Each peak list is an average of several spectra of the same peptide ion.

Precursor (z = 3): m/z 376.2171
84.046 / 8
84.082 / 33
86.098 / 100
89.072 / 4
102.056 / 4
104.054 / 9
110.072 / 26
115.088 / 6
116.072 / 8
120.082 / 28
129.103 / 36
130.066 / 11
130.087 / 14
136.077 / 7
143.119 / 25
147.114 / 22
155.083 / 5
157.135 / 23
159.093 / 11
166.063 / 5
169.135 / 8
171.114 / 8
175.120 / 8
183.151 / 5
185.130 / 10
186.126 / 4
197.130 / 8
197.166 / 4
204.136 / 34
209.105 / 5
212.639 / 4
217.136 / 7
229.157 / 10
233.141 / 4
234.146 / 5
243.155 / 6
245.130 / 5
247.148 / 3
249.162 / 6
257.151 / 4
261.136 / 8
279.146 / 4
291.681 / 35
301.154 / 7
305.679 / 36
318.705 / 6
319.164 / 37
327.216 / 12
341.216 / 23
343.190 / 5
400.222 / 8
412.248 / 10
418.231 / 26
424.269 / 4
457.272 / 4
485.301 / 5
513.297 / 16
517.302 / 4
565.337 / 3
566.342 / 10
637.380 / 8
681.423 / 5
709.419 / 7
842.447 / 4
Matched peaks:
  147.114 y1 +K
  204.136 y2 +G
  319.164 y3 +N(+0.98)
  418.231 y4 +V
  517.302 y5 +V
  171.114 b2 +GL
  327.216 b3 +R
  513.297 b4 +W
  257.151 b4++
  305.679 b5++ +P
  709.419 b6 +V
  129.103 y1-H2O
  130.087 y1-NH3
  186.126 y2-H2O
  301.154 y3-H2O
  400.222 y4-H2O
  143.119 a2
  485.301 a4
  681.423 a6
  169.135 PV-CO internal
  197.130 PV internal
  343.190 RW internal
  84.082 immonium K-NH3
  86.098 immonium L/I
  159.093 immonium W
Best match: GLRWPVVN(+0.98)GK [99%]
Mods: deamidation on N8
Chemical formula: C52H83N15O13
Calculated monoisotopic mass: 1125.6295 Da
Bond coverage: 8 of 9
Source protein: Periplasmic nitrate reductase (napA, P33937)
Location: 655-664
Protein's organism: Escherichia coli

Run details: Sample source (organism): Escherichia coli. Fragmentation was carried out by HCD.